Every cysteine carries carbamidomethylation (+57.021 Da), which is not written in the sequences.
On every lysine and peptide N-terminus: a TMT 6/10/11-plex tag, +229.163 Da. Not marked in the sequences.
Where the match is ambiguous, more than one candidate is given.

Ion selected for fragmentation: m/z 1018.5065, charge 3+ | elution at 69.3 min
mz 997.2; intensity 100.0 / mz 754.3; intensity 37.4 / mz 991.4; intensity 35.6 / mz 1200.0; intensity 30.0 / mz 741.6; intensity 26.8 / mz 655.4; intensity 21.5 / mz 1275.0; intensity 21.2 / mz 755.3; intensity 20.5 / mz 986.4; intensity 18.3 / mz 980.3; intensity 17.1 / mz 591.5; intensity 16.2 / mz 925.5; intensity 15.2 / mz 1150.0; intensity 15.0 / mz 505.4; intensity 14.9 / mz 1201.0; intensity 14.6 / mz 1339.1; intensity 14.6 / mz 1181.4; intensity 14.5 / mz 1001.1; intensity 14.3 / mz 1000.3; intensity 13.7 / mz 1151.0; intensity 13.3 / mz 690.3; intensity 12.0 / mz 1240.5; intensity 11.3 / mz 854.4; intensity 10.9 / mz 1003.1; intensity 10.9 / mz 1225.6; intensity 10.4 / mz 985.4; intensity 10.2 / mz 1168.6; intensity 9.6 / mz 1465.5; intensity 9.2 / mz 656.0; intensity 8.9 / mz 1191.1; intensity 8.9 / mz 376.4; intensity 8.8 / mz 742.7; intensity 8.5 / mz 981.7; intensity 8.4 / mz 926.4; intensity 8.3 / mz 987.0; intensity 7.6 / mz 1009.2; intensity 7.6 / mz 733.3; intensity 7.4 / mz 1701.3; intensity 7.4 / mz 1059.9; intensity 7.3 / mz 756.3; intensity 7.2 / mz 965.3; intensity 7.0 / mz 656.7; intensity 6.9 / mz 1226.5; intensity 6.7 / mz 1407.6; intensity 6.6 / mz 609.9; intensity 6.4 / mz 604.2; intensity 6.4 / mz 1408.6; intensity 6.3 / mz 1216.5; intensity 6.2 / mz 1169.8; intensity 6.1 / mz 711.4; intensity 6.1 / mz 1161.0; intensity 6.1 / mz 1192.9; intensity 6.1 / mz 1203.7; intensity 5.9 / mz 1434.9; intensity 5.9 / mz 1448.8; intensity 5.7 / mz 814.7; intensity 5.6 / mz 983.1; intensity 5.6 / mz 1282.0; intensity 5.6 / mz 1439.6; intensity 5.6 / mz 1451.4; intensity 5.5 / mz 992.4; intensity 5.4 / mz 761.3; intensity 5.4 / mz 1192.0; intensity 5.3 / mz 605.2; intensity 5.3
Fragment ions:
* 376.4 = y1 +K
* 505.4 = y2 +E
* 604.2 = y3 +V
* 741.6 = y4 +H
* 854.4 = y5 +L
* 925.5 = y6 +A
* 1168.6 = y9 +GSV
* 1150.0 = y19++
* 1200.0 = y20++ +V
* 655.4 = b3 +YM[+15.9949]D
* 754.3 = b4 +V
* 1225.6 = b20++
* 1275.0 = b21++ +V
* 1339.1 = b22++ +E
* 980.3 = b6 or y16++
* 1191.1 = y20-NH3++ or y20-H2O++
* 742.7 = y4 isotope
* 755.3 = b4 isotope
* 926.4 = y6 isotope
* 1169.8 = y9 isotope
Candidate: YM[+15.9949]DVPENNQQGYEAGSVALHVEK picked at isotope +1
Estimated probability: 50%
Competing matches: YM[+15.9949]DVPENN[+0.9840]QQGYEAGSVALHVEK, probability 20%; YM[+15.9949]DVPEN[+0.9840]NQQGYEAGSVALHVEK, probability 10%

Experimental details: Species listed for the study: Homo sapiens and Mus musculus. Sample conditions: material: hippocampus; tmt channels: Ubqln2 knockout and wild type littermates mixed; method: TMT10-plex SPS-MS3, Orbitrap Fusion; fraction: 1. Cleaved with trypsin. Fragment ions were generated by CID. Fragment tolerance: 0.5 m/z.